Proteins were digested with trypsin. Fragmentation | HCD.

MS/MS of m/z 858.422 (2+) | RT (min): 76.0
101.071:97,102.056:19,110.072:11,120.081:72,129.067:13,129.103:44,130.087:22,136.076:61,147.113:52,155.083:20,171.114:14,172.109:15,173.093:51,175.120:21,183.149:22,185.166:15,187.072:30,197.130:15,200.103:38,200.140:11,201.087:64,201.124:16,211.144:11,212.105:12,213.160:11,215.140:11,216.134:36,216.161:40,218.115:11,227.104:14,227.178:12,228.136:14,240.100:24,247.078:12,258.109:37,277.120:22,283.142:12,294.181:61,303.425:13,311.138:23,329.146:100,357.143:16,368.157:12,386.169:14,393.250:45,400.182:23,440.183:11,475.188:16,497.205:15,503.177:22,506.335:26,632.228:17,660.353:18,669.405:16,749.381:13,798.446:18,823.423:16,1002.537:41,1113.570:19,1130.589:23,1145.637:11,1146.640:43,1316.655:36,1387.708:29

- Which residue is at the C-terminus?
  Lysine, written K.

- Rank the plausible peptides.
  1) AEQAGEQGFEYIVFK	99%

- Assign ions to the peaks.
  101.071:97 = imm(Q),102.056:19 = imm(E),110.072:11 = n/a,120.081:72 = imm(F),129.067:13 = internal AG,129.103:44 = y1-H2O,130.087:22 = y1-NH3,136.076:61 = imm(Y),147.113:52 = y1,155.083:20 = n/a,171.114:14 = n/a,172.109:15 = internal QA-CO,173.093:51 = a2,175.120:21 = n/a,183.149:22 = n/a,185.166:15 = internal IV-CO,187.072:30 = internal GE,197.130:15 = n/a,200.103:38 = internal QA,200.140:11 = n/a,201.087:64 = b2,201.124:16 = n/a,211.144:11 = n/a,212.105:12 = n/a,213.160:11 = internal IV,215.140:11 = n/a,216.134:36 = n/a,216.161:40 = n/a,218.115:11 = n/a,227.104:14 = n/a,227.178:12 = n/a,228.136:14 = n/a,240.100:24 = internal EQ-H2O,247.078:12 = n/a,258.109:37 = internal EQ,277.120:22 = internal FE,283.142:12 = n/a,294.181:61 = y2,303.425:13 = n/a,311.138:23 = b3-H2O,329.146:100 = b3,357.143:16 = n/a,368.157:12 = n/a,386.169:14 = internal EQAG,393.250:45 = y3,400.182:23 = b4,440.183:11 = b5-NH3,475.188:16 = n/a,497.205:15 = internal GFEY,503.177:22 = n/a,506.335:26 = y4,632.228:17 = n/a,660.353:18 = n/a,669.405:16 = y5,749.381:13 = y13-H2O++,798.446:18 = y6,823.423:16 = n/a,1002.537:41 = y8,1113.570:19 = y9-NH3,1130.589:23 = y9,1145.637:11 = n/a,1146.640:43 = n/a,1316.655:36 = y11,1387.708:29 = n/a

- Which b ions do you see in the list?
  b2, b3 and b4.

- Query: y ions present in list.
  y1, y2, y3, y4, y5, y6, y8, y9 and y11.

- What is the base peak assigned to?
  m/z 329.146 is labelled b3, which refers to the first 3 residues (AEQ), charge 1+.